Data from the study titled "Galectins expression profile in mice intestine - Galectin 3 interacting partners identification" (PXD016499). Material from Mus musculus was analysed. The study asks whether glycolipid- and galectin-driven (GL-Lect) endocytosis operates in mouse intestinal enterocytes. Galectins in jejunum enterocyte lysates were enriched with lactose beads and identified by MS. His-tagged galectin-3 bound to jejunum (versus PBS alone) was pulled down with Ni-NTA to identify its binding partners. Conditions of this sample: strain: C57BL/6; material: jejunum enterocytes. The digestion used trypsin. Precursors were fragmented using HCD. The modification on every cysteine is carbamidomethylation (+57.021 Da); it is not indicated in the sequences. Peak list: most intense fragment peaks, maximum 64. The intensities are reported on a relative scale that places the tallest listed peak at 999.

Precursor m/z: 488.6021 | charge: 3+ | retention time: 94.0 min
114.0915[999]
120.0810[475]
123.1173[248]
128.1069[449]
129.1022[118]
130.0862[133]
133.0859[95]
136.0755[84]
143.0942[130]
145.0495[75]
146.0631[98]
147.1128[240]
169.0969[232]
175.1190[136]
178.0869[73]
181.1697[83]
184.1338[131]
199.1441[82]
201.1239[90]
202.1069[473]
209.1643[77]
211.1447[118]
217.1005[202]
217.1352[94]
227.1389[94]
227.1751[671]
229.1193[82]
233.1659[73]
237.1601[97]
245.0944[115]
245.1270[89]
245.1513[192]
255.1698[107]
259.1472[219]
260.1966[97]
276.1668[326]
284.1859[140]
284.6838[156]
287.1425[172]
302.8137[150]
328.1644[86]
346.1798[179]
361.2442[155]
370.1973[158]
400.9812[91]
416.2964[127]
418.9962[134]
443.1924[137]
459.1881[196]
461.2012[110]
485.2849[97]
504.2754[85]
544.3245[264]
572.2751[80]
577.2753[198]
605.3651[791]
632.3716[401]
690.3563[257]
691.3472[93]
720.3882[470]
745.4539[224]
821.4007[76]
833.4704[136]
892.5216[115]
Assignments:
ion	m/z
imm. F	120.08
y5	632.37
y1	147.11
y6	745.45
a2	217.10
b4	459.19
y1-NH3	130.09
y3	416.30
y1-H2O	129.10
b2	245.09
y7	892.52
b5	572.28
Best match: (+42.01)-AMVDLFLSELRK [0.85]
Calculated mass: 1462.7854 Da
Error: -0.6 ppm
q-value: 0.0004
Taxon: Mus musculus
Order not fixed by the main ion series: A1-M2, V3-D4, S8-E9, L10-R11